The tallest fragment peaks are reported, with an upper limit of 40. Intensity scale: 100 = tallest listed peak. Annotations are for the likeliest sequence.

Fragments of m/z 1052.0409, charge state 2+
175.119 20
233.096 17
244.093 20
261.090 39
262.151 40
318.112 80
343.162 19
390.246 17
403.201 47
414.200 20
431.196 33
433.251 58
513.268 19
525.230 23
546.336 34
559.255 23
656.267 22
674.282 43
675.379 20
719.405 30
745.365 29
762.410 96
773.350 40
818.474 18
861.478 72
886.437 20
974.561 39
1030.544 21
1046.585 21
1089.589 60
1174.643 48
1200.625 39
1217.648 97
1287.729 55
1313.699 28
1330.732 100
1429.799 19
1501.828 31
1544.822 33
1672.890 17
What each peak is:
| m/z | ion |
|---|---|
| 175.119 | y1 |
| 262.151 | y2 |
| 433.251 | y3 |
| 546.336 | y4 |
| 675.379 | y5 |
| 762.410 | y6 |
| 861.478 | y7 |
| 974.561 | y8 |
| 1089.589 | y9 |
| 1217.648 | y10 |
| 1330.732 | y11 |
| 1429.799 | y12 |
| 1544.822 | y13 |
| 1672.890 | y14 |
| 261.090 | b2 |
| 318.112 | b3 |
| 431.196 | b4 |
| 559.255 | b5 |
| 674.282 | b6 |
| 773.350 | b7 |
| 886.437 | b8 |
| 1200.625 | y10-NH3 |
| 1313.699 | y11-NH3 |
| 656.267 | b6-H2O |
| 233.096 | a2 |
| 403.201 | a4 |
| 244.093 | internal-QD |
| 343.162 | internal-QDV |
| 414.200 | internal-GLQD |
Shortlist:
#1 MEGLQDVIQDIVSEIK[Carbamyl]SR (0.90)
Modified residues: carbamylation on K16 | Theoretical neutral mass: 2102.0678 Da | Precursor mass error: -0.2 ppm | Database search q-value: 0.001 | Source protein: Vitellogenin (NEMVEDRAFT_v1g205229, A7S177) | Location: 768-785 | Species: Nematostella vectensis | Precursor neutral mass: 2102.067 Da | Residues the ladder does not order: M1-E2

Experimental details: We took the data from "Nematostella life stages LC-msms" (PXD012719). The specimen is from Nematostella vectensis. Proteins were subjected to digestion with trypsin. Recorded with HCD fragmentation (instrument: Q Exactive).